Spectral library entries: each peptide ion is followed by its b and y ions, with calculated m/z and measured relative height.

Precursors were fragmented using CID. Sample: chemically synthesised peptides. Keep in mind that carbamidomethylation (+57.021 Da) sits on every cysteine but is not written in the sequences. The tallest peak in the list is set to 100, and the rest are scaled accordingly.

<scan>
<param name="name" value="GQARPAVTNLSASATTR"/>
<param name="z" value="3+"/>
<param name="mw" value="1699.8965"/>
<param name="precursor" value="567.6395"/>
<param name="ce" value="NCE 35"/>
<mass>175.1190 268.1454 276.1666 340.6956 377.2143 391.2194 403.7220 413.2256 448.2514 460.7434 504.7829 510.2783 511.2673 535.2834 548.2989 560.8015 583.8174 596.3200 606.3206 627.3335 644.8464 662.8521 680.3839 693.3526 713.3759 722.8970 758.4155 763.8997 781.4315 806.4366 895.4744 920.4796 1008.5585</mass>
<int>2 1 4 2 14 4 3 1 31 15 100 16 8 37 57 2 15 1 32 29 3 17 10 54 6 2 6 25 5 4 4 2 1</int>
<assignment>"y1" "y5++" "y2" "b7++" "y3" "b8++" "y8++" "b4" "y4" "y9++" "b10++" "b5" "y10++" "y5" "b11++" "y11++" "b12++" "y12++" "y6" "b13++" "y13++" "b14++" "b7" "y7" "b15++" "y14++" "y15++" "b16++" "b8" "y8" "b9" "y9" "b10"</assignment>
</scan>

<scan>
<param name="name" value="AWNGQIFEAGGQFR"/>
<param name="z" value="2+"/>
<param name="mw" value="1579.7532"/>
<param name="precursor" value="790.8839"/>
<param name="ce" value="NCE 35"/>
<mass>258.1237 322.1874 372.1666 429.1881 450.2459 507.2674 557.2466 564.2889 635.3260 662.3256 670.3307 755.3653 764.3686 817.3992 911.4370 946.4418 1017.4789 1024.5210 1074.5004 1131.5217 1152.5796 1209.6011 1259.5803 1323.6440 1406.6488</mass>
<int>4 8 3 4 6 16 7 49 42 19 26 5 38 8 100 14 17 42 7 3 8 21 8 13 6</int>
<assignment>"b2" "y2" "b3" "b4" "y3" "y4" "b5" "y5" "y6" "y12++" "b6" "y13++" "y7" "b7" "y8" "b8" "b9" "y9" "b10" "b11" "y10" "y11" "b12" "y12" "b13"</assignment>
</scan>

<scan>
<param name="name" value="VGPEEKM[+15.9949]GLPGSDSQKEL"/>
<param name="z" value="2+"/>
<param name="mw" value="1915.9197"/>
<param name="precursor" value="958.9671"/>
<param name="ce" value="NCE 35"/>
<mass>383.1925 389.2395 512.2351 604.3301 640.3301 700.8218 719.3570 764.8510 767.8745 787.3655 806.3890 828.8985 844.3869 863.4105 880.9222 893.4198 909.4329 960.4633 1073.5474 1111.5452 1130.5688 1277.6042 1313.6042 1405.6991 1528.6948 1534.7417</mass>
<int>2 6 4 15 6 28 4 2 6 6 6 19 4 11 28 100 9 6 4 2 13 9 17 4 4 4</int>
<assignment>"b4" "y3" "b5" "y5" "b6" "b14++" "y6" "b15++" "y14++" "b7" "y7" "b16++" "b8" "y8" "y16++" "b17++" "y17++" "y9" "y10" "b11" "y11" "y12" "b13" "y13" "b15" "y14"</assignment>
</scan>

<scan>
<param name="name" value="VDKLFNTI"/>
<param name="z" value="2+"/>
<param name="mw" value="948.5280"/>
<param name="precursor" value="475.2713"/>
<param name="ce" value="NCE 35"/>
<mass>215.1026 233.1496 343.1976 347.1925 409.7240 456.2816 494.2609 603.3501 607.3450 717.3930 735.4399 818.4407 850.4669</mass>
<int>42 29 17 46 38 33 17 100 25 42 71 62 25</int>
<assignment>"b2" "y2" "b3" "y3" "b7++" "b4" "y4" "b5" "y5" "b6" "y6" "b7" "y7"</assignment>
</scan>

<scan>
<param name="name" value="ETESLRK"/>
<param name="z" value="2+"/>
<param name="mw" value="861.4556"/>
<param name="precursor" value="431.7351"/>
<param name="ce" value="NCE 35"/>
<mass>231.0975 303.2139 316.6899 560.2562 632.3726 716.3574</mass>
<int>14 23 20 3 100 6</int>
<assignment>"b2" "y2" "y5++" "b5" "y5" "b6"</assignment>
</scan>

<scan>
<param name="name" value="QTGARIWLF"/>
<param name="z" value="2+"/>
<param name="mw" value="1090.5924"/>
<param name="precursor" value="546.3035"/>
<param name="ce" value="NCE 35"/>
<mass>166.0863 230.1135 279.1703 358.1721 367.7210 403.2396 407.2219 463.7640 465.2496 482.2742 514.2732 578.3337 627.3573 734.4348 805.4719 813.4366 862.4934 926.5207 963.5411</mass>
<int>29 5 48 2 2 2 5 100 17 4 21 5 10 3 2 23 20 23 2</int>
<assignment>"y1" "b2" "y2" "b4" "y5++" "y6++" "b7++" "b8++" "y3" "y8++" "b5" "y4" "b6" "y5" "y6" "b7" "y7" "b8" "y8"</assignment>
</scan>

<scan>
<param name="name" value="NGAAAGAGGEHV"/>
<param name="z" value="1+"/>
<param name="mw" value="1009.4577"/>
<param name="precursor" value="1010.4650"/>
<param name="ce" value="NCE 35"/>
<mass>384.1878 441.2092 498.2307 513.2416 569.2678 570.2631 626.2892 627.2845 697.3264 756.3271 768.3635 839.4006 893.3860 896.4221</mass>
<int>2 6 22 3 11 2 42 5 36 21 36 20 100 17</int>
<assignment>"y3" "y4" "y5" "b7" "y6" "b8" "y7" "b9" "y8" "b10" "y9" "y10" "b11" "y11"</assignment>
</scan>